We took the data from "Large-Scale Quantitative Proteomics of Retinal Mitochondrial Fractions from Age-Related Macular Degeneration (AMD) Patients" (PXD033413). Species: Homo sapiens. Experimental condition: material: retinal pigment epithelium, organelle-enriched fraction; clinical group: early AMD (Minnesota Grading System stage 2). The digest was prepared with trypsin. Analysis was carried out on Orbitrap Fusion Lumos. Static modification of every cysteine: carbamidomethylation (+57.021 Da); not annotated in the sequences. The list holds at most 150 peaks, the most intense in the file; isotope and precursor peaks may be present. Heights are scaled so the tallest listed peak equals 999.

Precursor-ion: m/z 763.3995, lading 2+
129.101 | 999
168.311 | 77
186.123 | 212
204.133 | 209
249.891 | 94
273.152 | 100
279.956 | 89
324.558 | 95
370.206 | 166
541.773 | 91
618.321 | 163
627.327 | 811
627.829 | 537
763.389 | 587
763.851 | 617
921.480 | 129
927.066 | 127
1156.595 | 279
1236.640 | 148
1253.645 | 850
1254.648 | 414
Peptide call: SGKPPLQNNEKEGK
ID confidence: tentative, 60%
Precursor neutral mass: 1524.784 Da
What each peak is:
129.10 → y1-H2O
1253.65 → y11
627.33 → y11^2
627.83 → y11^2 13C
1254.65 → y11 13C
1156.60 → y10
186.12 → y2-H2O
204.13 → y2
370.21 → b4
618.32 → y11-H2O^2
273.15 → b3